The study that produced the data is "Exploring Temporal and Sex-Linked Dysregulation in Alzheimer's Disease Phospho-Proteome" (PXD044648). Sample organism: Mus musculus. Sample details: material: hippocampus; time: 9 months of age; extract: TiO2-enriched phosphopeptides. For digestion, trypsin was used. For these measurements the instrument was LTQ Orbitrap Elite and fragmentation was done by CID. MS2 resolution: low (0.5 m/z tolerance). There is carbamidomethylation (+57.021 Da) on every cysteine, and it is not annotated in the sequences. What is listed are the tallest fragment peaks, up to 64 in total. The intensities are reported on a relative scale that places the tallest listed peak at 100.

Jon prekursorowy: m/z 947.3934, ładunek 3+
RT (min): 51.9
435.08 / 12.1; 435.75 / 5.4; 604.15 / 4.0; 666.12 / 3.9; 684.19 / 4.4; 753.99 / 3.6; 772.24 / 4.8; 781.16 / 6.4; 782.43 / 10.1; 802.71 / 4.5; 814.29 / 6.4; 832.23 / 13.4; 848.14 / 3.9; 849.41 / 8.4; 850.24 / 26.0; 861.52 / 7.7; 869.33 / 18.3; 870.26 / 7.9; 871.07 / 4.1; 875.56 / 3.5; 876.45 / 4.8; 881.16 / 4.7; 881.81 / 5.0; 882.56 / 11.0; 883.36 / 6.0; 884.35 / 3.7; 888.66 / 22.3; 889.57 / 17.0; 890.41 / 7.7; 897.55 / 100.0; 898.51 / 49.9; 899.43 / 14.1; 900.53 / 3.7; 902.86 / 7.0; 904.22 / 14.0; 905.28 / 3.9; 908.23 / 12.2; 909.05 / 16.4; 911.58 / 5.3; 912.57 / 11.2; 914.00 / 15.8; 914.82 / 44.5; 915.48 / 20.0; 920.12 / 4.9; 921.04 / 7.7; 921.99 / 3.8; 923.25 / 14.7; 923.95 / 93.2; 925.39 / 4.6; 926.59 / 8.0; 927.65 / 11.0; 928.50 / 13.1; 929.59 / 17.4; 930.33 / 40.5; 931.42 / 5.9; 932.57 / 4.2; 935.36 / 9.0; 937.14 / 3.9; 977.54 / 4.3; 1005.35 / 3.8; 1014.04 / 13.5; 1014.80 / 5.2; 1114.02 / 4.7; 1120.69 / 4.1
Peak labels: 914.82: precursor-H3PO4^3, 930.33: y17^2, 869.33: y8, 1014.04: y18^2, 782.43: y14^2, 870.26: y8 iso1, 814.29: b8, 772.24: y7, 1114.02: y20^2, 604.15: y5
Best candidate: DQPDGTSLS(+79.97)PAQSPSQS(+79.97)QPPAACTPR
Match confidence: outside chance
Competing matches: DQPDGTSLS(+79.97)PAQS(+79.97)PSQSQPPAACTPR [outside chance]; DQPDGTSLS(+79.97)PAQSPS(+79.97)QSQPPAACTPR [outside chance]
The doubt is over which residue is modified.
Observed mass: 2839.158 Da